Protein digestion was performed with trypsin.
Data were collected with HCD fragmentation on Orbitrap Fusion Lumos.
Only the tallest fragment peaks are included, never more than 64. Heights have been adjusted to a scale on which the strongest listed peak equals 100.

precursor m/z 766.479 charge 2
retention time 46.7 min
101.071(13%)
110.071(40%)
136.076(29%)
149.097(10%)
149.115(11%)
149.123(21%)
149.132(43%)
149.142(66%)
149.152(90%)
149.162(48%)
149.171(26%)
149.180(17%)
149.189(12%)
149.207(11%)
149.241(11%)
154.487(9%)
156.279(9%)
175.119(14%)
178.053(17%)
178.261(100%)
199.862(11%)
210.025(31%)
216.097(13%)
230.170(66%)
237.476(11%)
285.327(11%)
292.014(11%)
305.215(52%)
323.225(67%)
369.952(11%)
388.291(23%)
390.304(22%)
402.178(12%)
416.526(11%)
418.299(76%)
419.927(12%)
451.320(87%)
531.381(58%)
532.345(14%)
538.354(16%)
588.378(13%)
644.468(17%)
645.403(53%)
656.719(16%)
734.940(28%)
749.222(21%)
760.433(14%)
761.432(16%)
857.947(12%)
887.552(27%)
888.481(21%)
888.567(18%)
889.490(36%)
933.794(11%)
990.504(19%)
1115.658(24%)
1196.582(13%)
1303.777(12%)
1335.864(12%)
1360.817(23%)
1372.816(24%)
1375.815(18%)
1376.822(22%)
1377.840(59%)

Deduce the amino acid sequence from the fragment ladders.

At charge 2+, a precursor m/z of 766.479 gives a neutral mass of 1530.943 Da.

y series | from C-terminus | start H2O + H+ (19.018):
y1 451.320: +432.302 = K(+304.21)
y2 588.378: +137.058 = H
y3 645.403: +57.025 = G
y4 760.433: +115.030 = D
y ion 888.481: +128.048 = maybe Q, or A + G; order not shown
From the last y ion to the whole peptide (MH+): 643.47 = a stretch of undetermined residues

Start at 1.007 (a proton) and follow the b series from the N-terminus:
b1 418.299: +417.292 = L/I with the terminal +304.21
b2 531.381: +113.082 = L/I
b3 644.468: +113.087 = L/I
b ion 887.552: +243.084 = maybe D + Q, or E + N, or G + W; order not shown
Remainder from the last b ion to MH+ minus water: 626.39 = a stretch of undetermined residues

Putting the steps together: (+304.21)-LLL{128.048}DGHK(+304.21). This is not a full sequence. L stands for leucine or isoleucine, which have the same mass.

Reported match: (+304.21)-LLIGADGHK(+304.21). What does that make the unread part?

128.048 = GA (calculated 128.059)
Peptide mass: 1530.938 Da (calculated).

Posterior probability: 99%
Ions assigned:
451.320	y1 +K(+304.21)
588.378	y2 +H
645.403	y3 +G
760.433	y4 +D
888.481	y6 +GA
418.299	b1 +(+304.21)-L
531.381	b2 +L
644.468	b3 +I
887.552	b6 +GAD
390.304	a1
110.071	H immonium
305.215	cleaved tag